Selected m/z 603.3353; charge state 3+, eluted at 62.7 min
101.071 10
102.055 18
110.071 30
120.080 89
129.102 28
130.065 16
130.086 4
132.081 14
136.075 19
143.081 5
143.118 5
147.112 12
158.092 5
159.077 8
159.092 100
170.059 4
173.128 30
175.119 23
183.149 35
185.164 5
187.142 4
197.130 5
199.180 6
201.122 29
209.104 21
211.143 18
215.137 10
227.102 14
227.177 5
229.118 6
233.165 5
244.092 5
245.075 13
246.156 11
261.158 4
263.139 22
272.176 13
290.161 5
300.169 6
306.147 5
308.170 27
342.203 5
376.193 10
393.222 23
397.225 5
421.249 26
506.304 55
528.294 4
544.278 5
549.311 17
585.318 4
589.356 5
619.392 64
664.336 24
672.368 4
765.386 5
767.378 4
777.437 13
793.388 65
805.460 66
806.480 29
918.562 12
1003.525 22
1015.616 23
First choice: HAVIQDEPLWIIFAR
ID confidence: 99%
Modified residues: none
Calculated mass: 1806.9781 Da
Precursor mass error: +3.3 ppm
Precursor neutral mass: 1806.984 Da
Assigned peaks:
101.071 10 imm. Q
102.055 18 imm. E
110.071 30 imm. H
120.080 89 imm. F
129.102 28 unassigned
130.065 16 unassigned
130.086 4 unassigned
132.081 14 unassigned
136.075 19 unassigned
143.081 5 unassigned
143.118 5 unassigned
147.112 12 unassigned
158.092 5 y1-NH3+
159.077 8 unassigned
159.092 100 imm. W
170.059 4 unassigned
173.128 30 unassigned
175.119 23 y1+
183.149 35 internal PL-CO
185.164 5 unassigned
187.142 4 unassigned
197.130 5 unassigned
199.180 6 internal II-CO
201.122 29 unassigned
209.104 21 b2+
211.143 18 internal PL
215.137 10 unassigned
227.102 14 internal EP
227.177 5 internal II
229.118 6 unassigned
233.165 5 internal IF-CO
244.092 5 internal QD
245.075 13 internal DE
246.156 11 y2+
261.158 4 internal IF
263.139 22 unassigned
272.176 13 internal LW-CO
290.161 5 b3-H2O+
300.169 6 internal LW
306.147 5 unassigned
308.170 27 b3+
342.203 5 unassigned
376.193 10 y3-NH3+
393.222 23 y3+
397.225 5 internal PLW
421.249 26 b4+
506.304 55 y4+
528.294 4 unassigned
544.278 5 unassigned
549.311 17 b5+
585.318 4 unassigned
589.356 5 unassigned
619.392 64 y5+
664.336 24 b6+
672.368 4 unassigned
765.386 5 a7+
767.378 4 unassigned
777.437 13 unassigned
793.388 65 b7+
805.460 66 y6+
806.480 29 unassigned
918.562 12 y7+
1003.525 22 b9+
1015.616 23 y8+

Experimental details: Source organism: Arabidopsis thaliana. Sample details: strain: Col-0; material: seedling nuclei; time: 15-day-old seedlings; medium: MS medium with 1% sucrose; extract: nuclear protein extract. Enzyme used for proteolysis: trypsin. Tandem mass spectra were obtained on Q Exactive Plus.